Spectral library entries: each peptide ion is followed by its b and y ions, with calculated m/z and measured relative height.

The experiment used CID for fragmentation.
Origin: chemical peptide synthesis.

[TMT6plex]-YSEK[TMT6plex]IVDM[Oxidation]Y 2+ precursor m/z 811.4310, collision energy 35
393.234 [20] (b1)
444.144 [30] (y3)
480.266 [10] (b2)
483.787 [30] (b4²⁺)
540.329 [60] (b5²⁺)
589.863 [80] (b6²⁺)
609.308 [30] (b3)
647.376 [1000] (b7²⁺)
720.894 [90] (b8²⁺)
1013.554 [20] (y6)
1079.650 [10] (b5)
1178.719 [20] (b6)
1229.629 [20] (y8)

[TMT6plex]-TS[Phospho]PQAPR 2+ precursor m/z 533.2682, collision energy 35
175.119 [60] (y1)
272.172 [200] (y2)
331.218 [30] (b1)
343.209 [80] (y3)
471.267 [60] (y4)
498.216 [310] (b2)
568.320 [1000] (y5)
723.328 [90] (b4)
735.319 [10] (y6)
794.365 [200] (b5)
891.417 [30] (b6)

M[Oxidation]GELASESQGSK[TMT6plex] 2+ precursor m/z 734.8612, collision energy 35
334.107 [230] (b3)
376.276 [260] (y1)
432.735 [50] (y6²⁺)
447.191 [130] (b4)
463.308 [230] (y2)
476.251 [30] (y7²⁺)
511.769 [10] (y8²⁺)
518.228 [360] (b5)
520.329 [750] (y3)
568.311 [70] (y9²⁺)
605.260 [90] (b6)
632.833 [30] (y10²⁺)
648.388 [250] (y4)
821.335 [70] (b8)
864.462 [260] (y6)
949.393 [180] (b9)
951.494 [1000] (y7)
1006.415 [70] (b10)
1022.532 [400] (y8)
1093.447 [130] (b11)
1135.616 [210] (y9)